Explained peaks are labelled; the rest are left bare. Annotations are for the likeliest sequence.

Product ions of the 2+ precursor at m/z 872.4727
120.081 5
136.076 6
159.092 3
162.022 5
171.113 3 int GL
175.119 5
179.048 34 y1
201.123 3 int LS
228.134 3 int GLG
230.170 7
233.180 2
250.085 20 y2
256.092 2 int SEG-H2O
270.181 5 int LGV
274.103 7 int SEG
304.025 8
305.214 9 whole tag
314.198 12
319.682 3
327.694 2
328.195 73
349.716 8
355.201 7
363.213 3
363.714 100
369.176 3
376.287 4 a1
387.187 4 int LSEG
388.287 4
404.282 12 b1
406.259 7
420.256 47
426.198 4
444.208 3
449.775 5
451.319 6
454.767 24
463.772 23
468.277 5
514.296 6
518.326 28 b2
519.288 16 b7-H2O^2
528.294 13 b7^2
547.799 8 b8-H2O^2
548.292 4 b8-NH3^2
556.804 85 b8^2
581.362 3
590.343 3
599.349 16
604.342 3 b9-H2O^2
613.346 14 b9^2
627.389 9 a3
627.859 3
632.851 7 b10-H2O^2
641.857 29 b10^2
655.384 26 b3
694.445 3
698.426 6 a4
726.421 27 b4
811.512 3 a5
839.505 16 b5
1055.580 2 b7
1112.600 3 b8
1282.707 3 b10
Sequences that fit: {"[TMTpro]-VNHALSEGLGVIAC[Carbamidomethyl]": "almost certain"}
PTMs: a TMTpro tag on the N-terminus and carbamidomethylation on C14 | Calculated monoisotopic mass: 1742.9310 Da | Precursor error: -0.1 ppm | Matched intensity: 50% | Specificity: one end was not made by the enzyme

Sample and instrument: Sample organism: Rattus norvegicus. Experimental condition: strain: Wistar (RjHan:WI), male; material: liver; fraction: 2. The digesting enzyme was trypsin. Instrument and fragmentation method: Q Exactive HF, HCD.